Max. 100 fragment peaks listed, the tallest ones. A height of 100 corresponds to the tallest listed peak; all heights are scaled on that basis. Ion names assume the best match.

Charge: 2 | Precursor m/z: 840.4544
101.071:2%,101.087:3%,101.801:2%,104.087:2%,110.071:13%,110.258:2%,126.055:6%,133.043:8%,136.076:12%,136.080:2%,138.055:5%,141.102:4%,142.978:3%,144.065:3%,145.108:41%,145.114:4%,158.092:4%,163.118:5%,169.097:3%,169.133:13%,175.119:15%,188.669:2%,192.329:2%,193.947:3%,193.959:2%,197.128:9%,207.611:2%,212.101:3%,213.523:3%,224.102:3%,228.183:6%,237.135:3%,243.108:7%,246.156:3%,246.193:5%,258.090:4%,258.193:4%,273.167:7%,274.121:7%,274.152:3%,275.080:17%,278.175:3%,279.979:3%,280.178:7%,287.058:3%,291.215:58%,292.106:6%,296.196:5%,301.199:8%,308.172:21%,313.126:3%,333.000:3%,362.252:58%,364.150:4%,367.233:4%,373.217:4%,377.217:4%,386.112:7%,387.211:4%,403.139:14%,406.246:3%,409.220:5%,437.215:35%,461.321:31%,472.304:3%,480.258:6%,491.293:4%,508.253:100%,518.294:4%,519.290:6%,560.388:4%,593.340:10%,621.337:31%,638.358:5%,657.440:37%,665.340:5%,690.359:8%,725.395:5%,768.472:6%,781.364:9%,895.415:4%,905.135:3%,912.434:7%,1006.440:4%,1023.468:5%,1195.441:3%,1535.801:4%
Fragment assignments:
ion	m/z
y1	291.22
y2	362.25
y3	461.32
y4	560.39
y5	657.44
b1	308.17
b2	437.22
b3	508.25
b4	621.34
b5	781.36
b6	895.42
b7	1023.47
y6-NH3	768.47
b7-NH3	1006.44
a1	280.18
a2	409.22
a3	480.26
a4	593.34
internal-PV-CO	169.13
internal-PV	197.13
internal-NQ	243.11
internal-IC(+57.02)	274.12
internal-C(+57.02)N	275.08
internal-PVV	296.20
internal-PVVA	367.23
internal-C(+57.02)NQ	403.14
imm(Q)	101.07
imm(C(cam))	133.04
imm(Y)	136.08
whole tag	145.11
Call: (+144.10)-YEAIC(+57.02)NQPVVAK(+144.10)
Certainty: 0.99
PTMs: an iTRAQ 4-plex tag on the N-terminus, carbamidomethylation on C5 and an iTRAQ 4-plex tag on K12
Chemical formula: C69[13C]6H122N18[15N]2O21S
Intensity explained: 70%
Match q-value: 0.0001
Source protein: Dynein axonemal intermediate chain 1 (Dnai1, Q8C0M8)
Residues: 618-629
Taxon: Mus musculus
Order taken from the database: none

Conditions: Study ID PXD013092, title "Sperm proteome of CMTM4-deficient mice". The sample was obtained from Mus musculus. Experimental condition: material: sperm; itraq mix: Cmtm4 knockout and wild type. The proteins were cleaved with trypsin. Instrument: Q Exactive.